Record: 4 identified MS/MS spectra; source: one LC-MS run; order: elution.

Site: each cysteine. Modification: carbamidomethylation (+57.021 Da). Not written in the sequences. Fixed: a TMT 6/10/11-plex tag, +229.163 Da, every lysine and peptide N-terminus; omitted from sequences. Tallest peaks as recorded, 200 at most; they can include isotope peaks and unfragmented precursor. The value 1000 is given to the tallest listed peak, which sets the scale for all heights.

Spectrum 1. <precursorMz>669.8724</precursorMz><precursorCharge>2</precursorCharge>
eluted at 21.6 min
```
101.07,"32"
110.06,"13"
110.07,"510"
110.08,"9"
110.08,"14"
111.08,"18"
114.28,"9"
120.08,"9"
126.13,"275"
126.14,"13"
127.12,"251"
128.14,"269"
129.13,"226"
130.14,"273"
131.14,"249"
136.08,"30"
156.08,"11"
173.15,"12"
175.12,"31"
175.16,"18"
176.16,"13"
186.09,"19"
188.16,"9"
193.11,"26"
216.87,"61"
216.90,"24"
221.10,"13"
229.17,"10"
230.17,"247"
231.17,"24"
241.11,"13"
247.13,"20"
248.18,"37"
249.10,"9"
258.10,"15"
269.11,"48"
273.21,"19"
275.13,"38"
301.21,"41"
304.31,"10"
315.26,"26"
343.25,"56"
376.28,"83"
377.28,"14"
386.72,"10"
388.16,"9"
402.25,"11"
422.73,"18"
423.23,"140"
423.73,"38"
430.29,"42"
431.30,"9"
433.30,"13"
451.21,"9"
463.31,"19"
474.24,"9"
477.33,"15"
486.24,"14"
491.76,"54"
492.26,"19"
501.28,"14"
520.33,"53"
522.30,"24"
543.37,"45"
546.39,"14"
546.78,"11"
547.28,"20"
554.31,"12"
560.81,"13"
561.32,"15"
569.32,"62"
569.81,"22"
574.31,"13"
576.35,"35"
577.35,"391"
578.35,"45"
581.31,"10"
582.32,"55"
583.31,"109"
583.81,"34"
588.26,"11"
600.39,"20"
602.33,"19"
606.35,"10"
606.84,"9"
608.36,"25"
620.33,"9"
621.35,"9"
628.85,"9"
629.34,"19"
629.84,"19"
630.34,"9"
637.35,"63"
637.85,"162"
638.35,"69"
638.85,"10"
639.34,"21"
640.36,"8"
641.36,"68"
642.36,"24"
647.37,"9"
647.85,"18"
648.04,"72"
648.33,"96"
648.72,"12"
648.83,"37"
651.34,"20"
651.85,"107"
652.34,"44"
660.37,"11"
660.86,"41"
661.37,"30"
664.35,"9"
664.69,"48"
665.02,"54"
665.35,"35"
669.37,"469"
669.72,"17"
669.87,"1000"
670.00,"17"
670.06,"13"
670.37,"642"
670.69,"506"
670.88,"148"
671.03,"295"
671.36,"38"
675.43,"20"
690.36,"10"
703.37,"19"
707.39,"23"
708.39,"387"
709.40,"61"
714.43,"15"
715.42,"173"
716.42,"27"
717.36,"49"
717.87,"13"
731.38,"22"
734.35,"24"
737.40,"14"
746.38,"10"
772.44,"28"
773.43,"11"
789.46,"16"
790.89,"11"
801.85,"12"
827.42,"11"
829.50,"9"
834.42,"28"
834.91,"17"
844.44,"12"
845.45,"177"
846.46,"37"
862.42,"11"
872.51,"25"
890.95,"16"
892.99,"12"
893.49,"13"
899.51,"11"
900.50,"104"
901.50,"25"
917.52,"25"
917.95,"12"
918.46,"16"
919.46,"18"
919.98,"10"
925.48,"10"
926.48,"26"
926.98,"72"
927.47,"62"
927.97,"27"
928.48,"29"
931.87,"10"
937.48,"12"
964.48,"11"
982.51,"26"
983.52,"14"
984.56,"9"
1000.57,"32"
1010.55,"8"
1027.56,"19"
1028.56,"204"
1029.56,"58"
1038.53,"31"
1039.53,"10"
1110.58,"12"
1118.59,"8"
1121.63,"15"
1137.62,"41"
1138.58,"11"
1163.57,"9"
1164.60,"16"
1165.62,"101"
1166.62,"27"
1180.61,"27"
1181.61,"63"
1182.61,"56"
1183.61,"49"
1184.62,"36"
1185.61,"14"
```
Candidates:
1. ATAEEMTK, probability 90%
Mods: only the fixed ones; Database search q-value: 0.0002; Source protein: histone deacetylase (Hdac2, B1WBY8)
Fragment matches: prec++ 669.87, prec++ iso1 670.37, tag reporter 126.13, tag reporter 130.14, tag reporter 128.14, tag reporter 127.12, tag reporter 131.14, tag ion 230.17, tag reporter 129.13, prec++ iso2 670.88, y1 376.28, b1 301.21, prec-H2O++ 660.86, y7 1038.53, prec-H2O++ iso1 661.37, a6 834.42, y3 608.36, tag ion iso1 231.17, b5 731.38, a1 273.21, b4 602.33, y6-H2O 919.46, y2 477.33, y4 737.40, y1 iso1 377.28, y6 937.48, b2 402.25, b6 862.42, y7 iso1 1039.53
Probable second peptide in the scan: LSIGDGQQHHMGGSK [z=3] - b2 430.29, y2 463.31, y3 520.33, y4 577.35, b4 600.39, y5 708.39, b5 715.42, b6 772.44, y6 845.45, b7 900.50, y7 982.51, b8 1028.56, b9 1165.62

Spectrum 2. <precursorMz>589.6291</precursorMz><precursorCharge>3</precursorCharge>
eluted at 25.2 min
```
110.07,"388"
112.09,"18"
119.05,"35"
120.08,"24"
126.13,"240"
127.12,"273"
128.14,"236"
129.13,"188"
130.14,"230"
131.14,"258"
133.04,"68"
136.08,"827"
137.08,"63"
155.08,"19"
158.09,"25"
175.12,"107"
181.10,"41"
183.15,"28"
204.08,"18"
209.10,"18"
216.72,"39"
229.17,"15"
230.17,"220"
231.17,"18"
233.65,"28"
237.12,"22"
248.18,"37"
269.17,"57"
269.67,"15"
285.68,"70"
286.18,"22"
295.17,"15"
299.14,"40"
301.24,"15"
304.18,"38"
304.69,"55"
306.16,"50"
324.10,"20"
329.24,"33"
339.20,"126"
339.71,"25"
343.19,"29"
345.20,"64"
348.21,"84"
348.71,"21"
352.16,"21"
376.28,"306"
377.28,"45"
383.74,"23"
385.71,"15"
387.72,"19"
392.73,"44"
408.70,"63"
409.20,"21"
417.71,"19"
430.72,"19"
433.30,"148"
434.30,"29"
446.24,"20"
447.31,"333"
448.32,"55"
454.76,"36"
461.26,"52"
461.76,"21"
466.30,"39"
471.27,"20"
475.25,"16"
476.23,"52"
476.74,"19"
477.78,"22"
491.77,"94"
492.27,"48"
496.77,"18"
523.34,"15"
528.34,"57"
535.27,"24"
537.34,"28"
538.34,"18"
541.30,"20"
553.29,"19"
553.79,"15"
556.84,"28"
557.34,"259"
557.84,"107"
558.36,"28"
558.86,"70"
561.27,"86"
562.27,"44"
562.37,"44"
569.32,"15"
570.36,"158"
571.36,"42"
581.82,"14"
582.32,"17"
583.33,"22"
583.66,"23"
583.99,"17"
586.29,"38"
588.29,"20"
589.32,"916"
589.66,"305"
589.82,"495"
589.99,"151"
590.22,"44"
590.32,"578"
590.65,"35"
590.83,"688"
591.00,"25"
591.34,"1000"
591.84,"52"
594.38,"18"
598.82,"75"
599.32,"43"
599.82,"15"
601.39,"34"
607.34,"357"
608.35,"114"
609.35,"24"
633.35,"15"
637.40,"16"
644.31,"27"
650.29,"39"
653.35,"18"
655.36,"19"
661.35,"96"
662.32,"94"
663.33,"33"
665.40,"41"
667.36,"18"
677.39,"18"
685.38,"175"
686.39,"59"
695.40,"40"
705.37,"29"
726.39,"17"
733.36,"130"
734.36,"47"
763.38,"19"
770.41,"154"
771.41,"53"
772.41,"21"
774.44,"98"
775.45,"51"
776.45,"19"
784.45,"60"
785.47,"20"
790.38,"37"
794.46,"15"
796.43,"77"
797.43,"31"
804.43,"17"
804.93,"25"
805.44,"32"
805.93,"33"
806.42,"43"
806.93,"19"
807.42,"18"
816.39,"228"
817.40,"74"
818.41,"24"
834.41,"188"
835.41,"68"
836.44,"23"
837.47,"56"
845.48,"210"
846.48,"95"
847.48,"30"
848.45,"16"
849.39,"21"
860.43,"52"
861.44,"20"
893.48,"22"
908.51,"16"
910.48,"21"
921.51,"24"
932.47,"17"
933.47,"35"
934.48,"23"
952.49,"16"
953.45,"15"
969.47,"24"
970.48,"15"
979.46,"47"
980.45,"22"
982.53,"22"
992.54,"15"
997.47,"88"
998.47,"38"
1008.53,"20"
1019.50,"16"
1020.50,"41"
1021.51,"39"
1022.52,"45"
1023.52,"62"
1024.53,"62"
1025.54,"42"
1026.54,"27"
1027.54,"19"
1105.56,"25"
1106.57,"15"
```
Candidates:
1. SEDTATYYCAK, probability 99%
Mods: only the fixed ones; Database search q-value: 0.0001
Fragment matches: imm Y 136.08, y3 607.34, y2 447.31, y1 376.28, tag reporter 127.12, tag reporter 131.14, tag reporter 126.13, tag reporter 128.14, tag reporter 130.14, b6-H2O 816.39, tag ion 230.17, tag reporter 129.13, b6 834.41, y4 770.41, b5 733.36, y3 iso1 608.35, b4 662.32, b7 997.47, b3 561.27, b6-H2O iso1 817.40, imm C(cam) 133.04, b6 iso1 835.41, imm Y iso1 137.08, y2 iso1 448.32, y4 iso1 771.41, b5 iso1 734.36, b7-H2O 979.46, y1 iso1 377.28, y3++ 304.18, b7 iso1 998.47, y5 933.47, b4 iso1 663.33, a5 705.37, b4-H2O 644.31, y7 1105.56, a7 969.47, y5 iso1 934.48, y4 iso2 772.41, b2 446.24, tag ion iso1 231.17, y4++ 385.71, a7 iso1 970.48, y7 iso1 1106.57

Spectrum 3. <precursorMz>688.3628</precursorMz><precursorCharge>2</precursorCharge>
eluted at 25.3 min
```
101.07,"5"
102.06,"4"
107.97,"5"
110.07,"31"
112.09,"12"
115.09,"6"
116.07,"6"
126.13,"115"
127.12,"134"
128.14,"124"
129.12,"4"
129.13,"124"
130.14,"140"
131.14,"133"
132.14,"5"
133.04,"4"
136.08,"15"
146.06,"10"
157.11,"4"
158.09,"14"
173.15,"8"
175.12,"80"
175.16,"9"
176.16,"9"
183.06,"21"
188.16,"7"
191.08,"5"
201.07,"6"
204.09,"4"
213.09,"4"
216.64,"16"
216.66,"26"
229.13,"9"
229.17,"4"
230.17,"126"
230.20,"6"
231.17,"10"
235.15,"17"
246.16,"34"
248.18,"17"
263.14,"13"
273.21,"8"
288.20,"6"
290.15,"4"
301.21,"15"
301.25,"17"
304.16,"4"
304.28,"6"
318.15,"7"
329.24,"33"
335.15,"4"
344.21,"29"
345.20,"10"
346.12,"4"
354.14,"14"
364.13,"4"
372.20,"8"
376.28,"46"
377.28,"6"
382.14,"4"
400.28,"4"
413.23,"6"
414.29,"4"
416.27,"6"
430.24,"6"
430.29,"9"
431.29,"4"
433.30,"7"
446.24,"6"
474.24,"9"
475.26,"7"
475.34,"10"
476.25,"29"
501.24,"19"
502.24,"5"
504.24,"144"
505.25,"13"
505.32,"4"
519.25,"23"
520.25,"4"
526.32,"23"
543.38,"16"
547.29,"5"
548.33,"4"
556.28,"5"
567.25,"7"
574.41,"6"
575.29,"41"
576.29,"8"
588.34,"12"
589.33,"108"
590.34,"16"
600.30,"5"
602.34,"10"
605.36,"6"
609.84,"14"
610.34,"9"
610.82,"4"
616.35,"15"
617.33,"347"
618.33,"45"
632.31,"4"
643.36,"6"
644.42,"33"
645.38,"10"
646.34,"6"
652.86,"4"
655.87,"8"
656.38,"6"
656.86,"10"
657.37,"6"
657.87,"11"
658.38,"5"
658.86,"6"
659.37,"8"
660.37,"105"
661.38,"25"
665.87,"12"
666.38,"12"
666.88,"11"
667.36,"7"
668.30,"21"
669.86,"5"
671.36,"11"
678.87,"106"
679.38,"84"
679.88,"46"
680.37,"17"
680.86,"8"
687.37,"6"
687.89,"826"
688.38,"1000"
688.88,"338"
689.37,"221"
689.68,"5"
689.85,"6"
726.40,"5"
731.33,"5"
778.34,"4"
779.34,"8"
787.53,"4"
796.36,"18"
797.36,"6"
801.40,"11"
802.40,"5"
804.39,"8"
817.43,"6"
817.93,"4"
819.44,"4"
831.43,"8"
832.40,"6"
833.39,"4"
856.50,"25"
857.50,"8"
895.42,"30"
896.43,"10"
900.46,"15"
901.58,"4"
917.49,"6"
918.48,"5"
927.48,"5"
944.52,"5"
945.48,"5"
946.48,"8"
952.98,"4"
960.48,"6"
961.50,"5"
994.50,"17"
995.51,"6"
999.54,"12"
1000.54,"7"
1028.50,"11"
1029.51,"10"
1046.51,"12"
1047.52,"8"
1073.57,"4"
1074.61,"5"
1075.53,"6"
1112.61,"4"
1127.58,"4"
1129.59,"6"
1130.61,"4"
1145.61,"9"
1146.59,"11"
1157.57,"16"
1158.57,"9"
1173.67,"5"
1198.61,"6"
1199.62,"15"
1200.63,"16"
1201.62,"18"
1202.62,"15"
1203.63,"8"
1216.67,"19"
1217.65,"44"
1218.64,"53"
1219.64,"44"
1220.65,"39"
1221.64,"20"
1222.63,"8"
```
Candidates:
1. AEIQCLQER, probability 85%
Mods: only the fixed ones; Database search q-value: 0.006
Fragment matches: tag reporter 130.14, tag reporter 127.12, tag reporter 131.14, tag ion 230.17, tag reporter 128.14, tag reporter 129.13, tag reporter 126.13, y1 175.12, b8 1201.62, b1 301.21, b8 iso1 1202.62, y1-NH3 158.09, imm R-NH3 112.09, tag ion iso1 231.17, b8 iso2 1203.63, b5 831.43, y7 946.48, a1 273.21, y8 1075.53, imm Q 101.07, b6 944.52, tag reporter iso1 132.14, b6-NH3 927.48, imm R 129.12, y6 833.39, y1-H2O 157.11, y2 304.16, imm E 102.06, imm C(cam) 133.04

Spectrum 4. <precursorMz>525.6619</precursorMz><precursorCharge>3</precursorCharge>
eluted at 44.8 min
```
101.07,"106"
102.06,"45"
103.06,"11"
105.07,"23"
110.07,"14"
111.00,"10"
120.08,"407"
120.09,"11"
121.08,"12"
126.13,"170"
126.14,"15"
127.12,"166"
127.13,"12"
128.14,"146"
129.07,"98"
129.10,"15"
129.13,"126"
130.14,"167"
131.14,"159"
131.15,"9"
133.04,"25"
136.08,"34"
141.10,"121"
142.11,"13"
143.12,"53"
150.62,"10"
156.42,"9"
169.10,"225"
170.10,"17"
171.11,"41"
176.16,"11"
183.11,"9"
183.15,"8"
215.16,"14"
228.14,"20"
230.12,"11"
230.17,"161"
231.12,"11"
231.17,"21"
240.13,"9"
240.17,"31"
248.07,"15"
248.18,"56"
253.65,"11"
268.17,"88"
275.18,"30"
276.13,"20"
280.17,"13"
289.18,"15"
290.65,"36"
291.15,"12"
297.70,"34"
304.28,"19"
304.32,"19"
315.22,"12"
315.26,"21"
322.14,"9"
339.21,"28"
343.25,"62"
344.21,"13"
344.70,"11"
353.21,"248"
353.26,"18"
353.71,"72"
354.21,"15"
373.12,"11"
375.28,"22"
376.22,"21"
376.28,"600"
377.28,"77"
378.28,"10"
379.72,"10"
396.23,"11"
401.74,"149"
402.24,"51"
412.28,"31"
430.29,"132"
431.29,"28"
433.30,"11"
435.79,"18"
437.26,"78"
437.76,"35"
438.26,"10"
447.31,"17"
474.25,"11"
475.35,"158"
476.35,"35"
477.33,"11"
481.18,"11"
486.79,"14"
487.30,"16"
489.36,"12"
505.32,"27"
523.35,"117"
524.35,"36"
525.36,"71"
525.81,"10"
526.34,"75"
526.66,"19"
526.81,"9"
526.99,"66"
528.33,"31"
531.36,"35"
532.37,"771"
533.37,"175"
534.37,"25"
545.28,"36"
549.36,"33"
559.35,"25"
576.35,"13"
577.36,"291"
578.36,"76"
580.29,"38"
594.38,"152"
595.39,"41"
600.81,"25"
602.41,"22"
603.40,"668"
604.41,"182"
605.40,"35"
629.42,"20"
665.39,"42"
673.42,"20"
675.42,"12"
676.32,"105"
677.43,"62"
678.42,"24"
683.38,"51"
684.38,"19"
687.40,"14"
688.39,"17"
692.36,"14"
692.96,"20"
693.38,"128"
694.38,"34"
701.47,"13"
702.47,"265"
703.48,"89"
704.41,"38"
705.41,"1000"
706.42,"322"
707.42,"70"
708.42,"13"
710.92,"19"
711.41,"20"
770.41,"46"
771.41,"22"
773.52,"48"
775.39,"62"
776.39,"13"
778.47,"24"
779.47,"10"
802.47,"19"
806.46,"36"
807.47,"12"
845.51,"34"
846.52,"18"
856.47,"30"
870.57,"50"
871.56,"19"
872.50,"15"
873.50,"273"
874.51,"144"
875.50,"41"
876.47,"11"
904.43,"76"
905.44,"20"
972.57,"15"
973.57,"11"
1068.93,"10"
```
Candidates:
1. ISFQPAVAGVK, probability 99%
Mods: only the fixed ones; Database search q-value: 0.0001; Source protein: Integral membrane protein 2C (Itm2c, Q5PQL7)
Fragment matches: b4 705.41, y3 532.37, y4 603.40, y1 376.28, imm F 120.08, b4 iso1 706.42, b3 577.36, b6 873.50, y5 702.47, PA internal 169.10, y4 iso1 604.41, y3 iso1 533.37, tag reporter 126.13, tag reporter 130.14, tag reporter 127.12, tag ion 230.17, tag reporter 131.14, y2 475.35, tag reporter 128.14, b6 iso1 874.51, b2 430.29, tag reporter 129.13, PA-CO internal 141.10, imm Q 101.07, AG internal 129.07, y5 iso1 703.48, PAV internal 268.17, y1 iso1 377.28, b3 iso1 578.36, b4 iso2 707.42, b1 343.25, AV-CO internal 143.12, y7 870.57, y6 773.52, AV internal 171.11, y4 iso2 605.40, y2 iso1 476.35, a6 845.51, a3 549.36, b2-H2O 412.28, b6-NH3 856.47, b2 iso1 431.29, b3-H2O 559.35, y3 iso2 534.37, a1 315.26, tag ion iso1 231.17, FQ internal 276.13, VAG internal 228.14, b5 802.47, y7 iso1 871.56, a6 iso1 846.52, y7++ 435.79, b4-NH3 688.39, PA internal iso1 170.10, b7 972.57, b4-H2O 687.40, PA-CO internal iso1 142.11, tag reporter 127.13, imm F iso1 121.08, b7 iso1 973.57, QPAV internal 396.23, y1 iso2 378.28, tag reporter 131.15

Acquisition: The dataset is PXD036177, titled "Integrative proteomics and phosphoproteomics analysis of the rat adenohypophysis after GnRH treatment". Material from Rattus norvegicus was analysed. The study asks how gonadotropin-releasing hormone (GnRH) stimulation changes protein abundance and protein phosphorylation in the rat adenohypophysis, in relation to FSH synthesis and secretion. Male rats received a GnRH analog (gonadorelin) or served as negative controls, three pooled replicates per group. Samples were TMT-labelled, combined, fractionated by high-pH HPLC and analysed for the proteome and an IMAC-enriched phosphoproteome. Proteins were subjected to digestion with trypsin. For these measurements the instrument was Q Exactive HF and fragmentation was done by HCD.